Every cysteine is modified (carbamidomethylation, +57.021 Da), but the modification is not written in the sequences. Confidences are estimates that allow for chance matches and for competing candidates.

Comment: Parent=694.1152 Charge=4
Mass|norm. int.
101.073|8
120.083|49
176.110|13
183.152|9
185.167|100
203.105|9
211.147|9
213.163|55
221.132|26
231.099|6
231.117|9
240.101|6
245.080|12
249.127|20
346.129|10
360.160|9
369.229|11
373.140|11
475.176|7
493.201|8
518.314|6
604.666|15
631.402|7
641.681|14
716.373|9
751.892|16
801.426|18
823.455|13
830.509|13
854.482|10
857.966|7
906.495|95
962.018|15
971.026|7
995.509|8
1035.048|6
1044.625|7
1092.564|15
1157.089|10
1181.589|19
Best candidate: LVFTEDEQPIVAHIWGDKPEFFR (prob. 99%)
Molecular formula: C131H189N31O36
Calculated mass: 2772.3912 Da
Share of listed intensity explained: 87%
Backbone bonds with an ion: 12 of 22
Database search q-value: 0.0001
Matched peaks:
mz,ion
823.46,y6
995.51,y8
1181.59,y9
716.37,y11++
751.89,y12++
801.43,y13++
857.97,y14++
906.50,y15++
604.67,y15+++
1035.05,y17++
1092.56,y18++
1157.09,y19++
213.16,b2
962.02,y16-NH3++
185.17,a2
183.15,internal PI-CO
203.11,internal TE-CO
211.15,internal PI
221.13,internal FT-CO
231.10,internal TE
231.12,internal FT-H2O
245.08,internal ED
249.13,internal FT
346.13,internal TED
373.14,internal DEQ
475.18,internal TEDE
493.20,internal FTED
518.31,internal PIVAH
631.40,internal PIVAHI
101.07,Imm-Q
120.08,Imm-F

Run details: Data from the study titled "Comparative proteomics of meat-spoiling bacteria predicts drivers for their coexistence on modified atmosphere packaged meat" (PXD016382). Digestion was done with trypsin. Recorded with HCD fragmentation (instrument: Q Exactive HF-X).